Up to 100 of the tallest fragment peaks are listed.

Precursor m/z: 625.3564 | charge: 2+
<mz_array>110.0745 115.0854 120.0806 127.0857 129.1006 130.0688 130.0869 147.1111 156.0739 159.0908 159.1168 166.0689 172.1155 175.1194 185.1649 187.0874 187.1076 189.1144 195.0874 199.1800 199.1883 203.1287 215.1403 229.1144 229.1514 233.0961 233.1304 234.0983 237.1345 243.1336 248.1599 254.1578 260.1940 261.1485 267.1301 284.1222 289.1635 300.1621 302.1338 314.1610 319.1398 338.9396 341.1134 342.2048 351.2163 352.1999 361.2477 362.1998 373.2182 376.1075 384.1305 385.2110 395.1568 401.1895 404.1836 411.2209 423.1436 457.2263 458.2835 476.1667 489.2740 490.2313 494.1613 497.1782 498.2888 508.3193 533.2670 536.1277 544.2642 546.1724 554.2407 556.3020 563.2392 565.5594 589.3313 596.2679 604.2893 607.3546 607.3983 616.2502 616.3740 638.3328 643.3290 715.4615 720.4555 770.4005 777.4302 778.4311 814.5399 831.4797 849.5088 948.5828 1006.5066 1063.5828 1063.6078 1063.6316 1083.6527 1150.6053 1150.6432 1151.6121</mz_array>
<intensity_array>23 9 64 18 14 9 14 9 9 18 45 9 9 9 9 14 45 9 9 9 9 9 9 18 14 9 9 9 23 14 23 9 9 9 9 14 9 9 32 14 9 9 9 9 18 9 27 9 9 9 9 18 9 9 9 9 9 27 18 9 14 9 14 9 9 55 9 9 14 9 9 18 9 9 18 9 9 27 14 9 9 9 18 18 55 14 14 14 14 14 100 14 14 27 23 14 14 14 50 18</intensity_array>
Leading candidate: VSDVELVFLTK
Match confidence: 0.99
Other contenders: none
Formula: C58H96N12O18
Calculated monoisotopic mass: 1248.6966 Da
Precursor error: +1.4 ppm
Matched intensity: 38%
Order not shown by the fragments: none
Marked peaks:
120.0806  imm. F
129.1006  y1-H2O
130.0869  y1-NH3
147.1111  y1
187.1076  b2
248.1599  y2
284.1222  b3-H2O
302.1338  b3
342.2048  internal VEL
361.2477  y3
457.2263  internal DVEL
489.2740  internal ELVF
508.3193  y4
643.3290  b6
720.4555  y6
849.5088  y7
948.5828  y8
1063.6078  y9
1150.6432  y10

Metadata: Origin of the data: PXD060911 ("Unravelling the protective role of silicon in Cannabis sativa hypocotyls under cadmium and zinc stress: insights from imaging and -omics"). The biological source of the sample is Cannabis sativa. Conditions of this sample: material: hypocotyl; treatment: cadmium + silicon. The digestion used trypsin. Peptides were fragmented with CID and the spectra were recorded on TripleTOF 6600.